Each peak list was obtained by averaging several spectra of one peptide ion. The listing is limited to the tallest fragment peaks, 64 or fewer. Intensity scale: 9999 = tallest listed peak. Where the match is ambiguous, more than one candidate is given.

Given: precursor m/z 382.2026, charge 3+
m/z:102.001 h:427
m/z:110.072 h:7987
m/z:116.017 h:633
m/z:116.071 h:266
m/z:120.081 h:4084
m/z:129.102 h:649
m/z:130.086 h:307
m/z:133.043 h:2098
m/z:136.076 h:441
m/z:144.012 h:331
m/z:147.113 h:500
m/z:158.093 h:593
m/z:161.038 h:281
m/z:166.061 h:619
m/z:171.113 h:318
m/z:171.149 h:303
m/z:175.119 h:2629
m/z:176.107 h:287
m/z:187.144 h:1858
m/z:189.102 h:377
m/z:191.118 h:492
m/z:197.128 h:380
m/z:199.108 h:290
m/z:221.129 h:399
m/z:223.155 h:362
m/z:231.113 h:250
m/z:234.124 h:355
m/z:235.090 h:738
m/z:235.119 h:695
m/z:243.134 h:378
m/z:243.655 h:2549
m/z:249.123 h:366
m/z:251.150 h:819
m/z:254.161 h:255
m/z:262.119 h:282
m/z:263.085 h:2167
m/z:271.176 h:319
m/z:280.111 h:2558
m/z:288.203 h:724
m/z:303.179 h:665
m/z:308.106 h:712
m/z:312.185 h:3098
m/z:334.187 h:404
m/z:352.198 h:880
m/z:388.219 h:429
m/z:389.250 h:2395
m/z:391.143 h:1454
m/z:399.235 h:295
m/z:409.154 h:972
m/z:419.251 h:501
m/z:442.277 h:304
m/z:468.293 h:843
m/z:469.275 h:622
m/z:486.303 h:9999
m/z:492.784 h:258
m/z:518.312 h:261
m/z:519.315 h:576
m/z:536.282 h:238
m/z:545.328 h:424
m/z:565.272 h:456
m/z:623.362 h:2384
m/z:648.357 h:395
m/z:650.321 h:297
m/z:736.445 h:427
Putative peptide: C[Carbamidomethyl]FTIHPTLR
Conf.: 0.99
PTMs: carbamidomethylation on C1
Share of listed intensity explained: 77%
Identified fragments: {"y1": 175.12, "y2": 288.20, "y3": 389.25, "y4": 486.30, "y4(2+)": 243.66, "y5": 623.36, "y5(2+)": 312.19, "y6": 736.45, "y7(2+)": 419.25, "y8(2+)": 492.78, "b2": 308.11, "b3": 409.15, "y1-NH3": 158.09, "y2-NH3": 271.18, "y4-H2O": 468.29, "y4-NH3": 469.28, "y5-H2O(2+)": 303.18, "b3-H2O": 391.14, "a1": 133.04, "a2": 280.11, "int. PT-CO": 171.11, "int. PT": 199.11, "int. FT-CO": 221.13, "int. IH-CO": 223.16, "int. FT-H2O": 231.11, "int. HP": 235.12, "int. FT": 249.12, "int. IH": 251.15, "int. TIH-H2O": 334.19, "int. TIH": 352.20, "imm. H": 110.07, "imm. F": 120.08}

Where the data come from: Organism(s): Escherichia coli. Fragmentation = HCD.